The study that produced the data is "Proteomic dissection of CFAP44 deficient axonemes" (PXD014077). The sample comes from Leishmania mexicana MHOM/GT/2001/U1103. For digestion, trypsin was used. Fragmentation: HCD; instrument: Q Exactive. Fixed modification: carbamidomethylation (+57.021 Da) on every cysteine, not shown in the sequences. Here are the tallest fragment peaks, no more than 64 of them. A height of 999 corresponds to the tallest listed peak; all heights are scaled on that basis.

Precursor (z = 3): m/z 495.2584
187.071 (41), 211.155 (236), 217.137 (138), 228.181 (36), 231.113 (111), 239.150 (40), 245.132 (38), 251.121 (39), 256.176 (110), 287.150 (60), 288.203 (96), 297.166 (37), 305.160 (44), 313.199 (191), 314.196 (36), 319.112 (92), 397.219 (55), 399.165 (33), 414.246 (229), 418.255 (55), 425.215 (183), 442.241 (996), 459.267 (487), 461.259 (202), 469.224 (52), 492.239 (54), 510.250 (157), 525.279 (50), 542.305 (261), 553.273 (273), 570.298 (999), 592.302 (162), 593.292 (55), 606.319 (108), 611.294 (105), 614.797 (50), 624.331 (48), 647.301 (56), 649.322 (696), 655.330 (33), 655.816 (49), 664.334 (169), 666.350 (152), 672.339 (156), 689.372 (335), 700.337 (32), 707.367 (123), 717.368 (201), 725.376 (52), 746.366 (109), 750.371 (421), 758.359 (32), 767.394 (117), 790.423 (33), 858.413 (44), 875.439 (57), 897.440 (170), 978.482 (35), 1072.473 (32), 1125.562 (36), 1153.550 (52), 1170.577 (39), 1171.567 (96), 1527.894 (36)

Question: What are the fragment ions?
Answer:
y5 666.350
y6 +T 767.394
y9 +EQF 1171.567
y10²⁺ +G 614.797
y11²⁺ +V 664.334
b2 +RV 256.176
b3 +G 313.199
b4 +E 442.241
b5 +Q 570.298
b6 +F 717.368
b8 +TG 875.439
b10 +MF 1153.550
b11²⁺ +R 655.330
y2-NH3 314.196
y3-NH3 461.259
y4-NH3 592.302
y5-NH3 649.322
y6-NH3 750.371
y7-NH3 897.440
y11-NH3²⁺ 655.816
b2-NH3 239.150
b4-NH3 425.215
b5-NH3 553.273
b6-NH3 700.337
b8-NH3 858.413
a2 228.181
a4 414.246
a5 542.305
a6 689.372
int(GE) 187.071
int(GMFR) 492.239

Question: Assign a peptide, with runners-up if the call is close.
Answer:
#1 RVGEQFTGMFRR | 99%

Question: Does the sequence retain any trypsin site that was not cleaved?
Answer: Missed cleavage count: 2; located after R1 and R11.

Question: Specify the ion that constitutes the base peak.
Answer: The signal at m/z 570.298 is annotated b5: the first 5 residues (RVGEQ), charge 1+.